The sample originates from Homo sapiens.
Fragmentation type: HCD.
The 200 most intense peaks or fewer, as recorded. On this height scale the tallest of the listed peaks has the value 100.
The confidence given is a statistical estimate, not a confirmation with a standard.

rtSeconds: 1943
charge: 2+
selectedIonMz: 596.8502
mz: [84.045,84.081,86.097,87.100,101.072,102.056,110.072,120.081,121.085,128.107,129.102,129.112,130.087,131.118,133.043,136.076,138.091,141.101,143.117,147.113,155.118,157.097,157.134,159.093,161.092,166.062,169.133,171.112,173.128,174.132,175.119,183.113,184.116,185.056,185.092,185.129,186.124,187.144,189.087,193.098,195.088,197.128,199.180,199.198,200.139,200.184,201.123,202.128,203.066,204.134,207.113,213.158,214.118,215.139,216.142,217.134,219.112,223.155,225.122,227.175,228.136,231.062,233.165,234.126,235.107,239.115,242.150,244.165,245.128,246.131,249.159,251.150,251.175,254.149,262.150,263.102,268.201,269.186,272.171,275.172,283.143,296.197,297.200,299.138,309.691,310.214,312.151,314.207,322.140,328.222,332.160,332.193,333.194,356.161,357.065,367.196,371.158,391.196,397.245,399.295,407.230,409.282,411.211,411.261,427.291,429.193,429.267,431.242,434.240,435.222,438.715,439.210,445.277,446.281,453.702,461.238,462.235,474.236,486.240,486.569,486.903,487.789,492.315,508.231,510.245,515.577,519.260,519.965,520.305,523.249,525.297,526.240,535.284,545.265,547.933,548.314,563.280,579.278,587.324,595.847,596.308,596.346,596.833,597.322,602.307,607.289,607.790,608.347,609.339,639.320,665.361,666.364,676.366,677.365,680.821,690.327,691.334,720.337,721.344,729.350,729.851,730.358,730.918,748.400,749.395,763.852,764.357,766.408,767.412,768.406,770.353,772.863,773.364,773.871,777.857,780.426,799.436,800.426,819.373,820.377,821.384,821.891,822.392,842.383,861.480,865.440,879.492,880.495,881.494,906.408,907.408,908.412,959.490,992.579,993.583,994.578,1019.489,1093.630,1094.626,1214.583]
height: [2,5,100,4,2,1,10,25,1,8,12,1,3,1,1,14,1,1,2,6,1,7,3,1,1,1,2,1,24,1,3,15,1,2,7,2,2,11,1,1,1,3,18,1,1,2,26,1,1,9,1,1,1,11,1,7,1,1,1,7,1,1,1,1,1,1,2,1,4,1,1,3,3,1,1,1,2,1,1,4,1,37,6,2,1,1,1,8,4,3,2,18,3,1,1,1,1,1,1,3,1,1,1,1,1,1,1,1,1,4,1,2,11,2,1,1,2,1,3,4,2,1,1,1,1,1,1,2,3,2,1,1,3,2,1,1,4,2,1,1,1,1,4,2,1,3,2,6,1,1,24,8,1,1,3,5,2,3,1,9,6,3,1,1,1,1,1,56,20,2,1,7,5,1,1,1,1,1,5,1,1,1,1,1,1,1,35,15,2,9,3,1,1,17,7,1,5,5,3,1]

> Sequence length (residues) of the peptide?
It has 12 residues.

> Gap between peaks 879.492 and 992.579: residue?
The distance between the peaks is 113.087, which fits the residue mass of leucine or isoleucine (L/I), 113.084.

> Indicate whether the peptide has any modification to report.
The answer is no.

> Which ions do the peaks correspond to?
immonium K-17 at 84.081 | immonium L/I at 86.097 | immonium L/I M+1 at 87.100 | y1-18 at 129.102 | y1-17 at 130.087 | immonium Y at 136.076 | int(LG-28) at 143.117 | y1 at 147.113 | int(LG) at 171.112 | a2 at 173.128 | a2 M+1 at 174.132 | b2-18 at 183.113 | b2-18 M+1 at 184.116 | y2-18 at 186.124 | int(TI-28) at 187.144 | int(TI-18) at 197.128 | int(II-28) at 199.180 | int(II-28) M+1 at 200.184 | b2 at 201.123 | b2 M+1 at 202.128 | y2 at 204.134 | int(TI) at 215.139 | int(TI) M+1 at 216.142 | int(II) at 227.175 | int(LGA) at 242.150 | y3 at 275.172 | b3-18 at 296.197 | b3-18 M+1 at 297.200 | int(TII-18) at 310.214 | b3 at 314.207 | int(TGY) at 322.140 | int(TII) at 328.222 | y4 at 332.193 | y4 M+1 at 333.194 | int(GYLG) at 391.196 | a4 at 399.295 | b4-18 at 409.282 | b4 at 427.291 | int(TIIT) at 429.267 | y9-18^2 at 431.242 | int(ITGY) at 435.222 | y5 at 445.277 | y5 M+1 at 446.281 | y10-18^2 at 487.789 | y7 at 665.361 | y7 M+1 at 666.364 | y8-18 at 748.400 | y8 at 766.408 | y8 M+1 at 767.412 | y9-18 at 861.480 | y9 at 879.492 | y9 M+1 at 880.495 | y9 M+2 at 881.494 | y10 at 992.579 | y10 M+1 at 993.583 | y10 M+2 at 994.578 | y11 at 1093.630 | y11 M+1 at 1094.626

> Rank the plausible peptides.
{"VTIITGYLGAGK": "99%"}
Probably co-isolated: FPSPFGHLSEGFSHSR (3+), giving y1 at 175.119 | b2 at 245.128 | y2 at 262.150 | b3 at 332.160 | y4 at 486.240 | y6 at 690.327 | y7 at 819.373 | y8 at 906.408 | y9 at 1019.489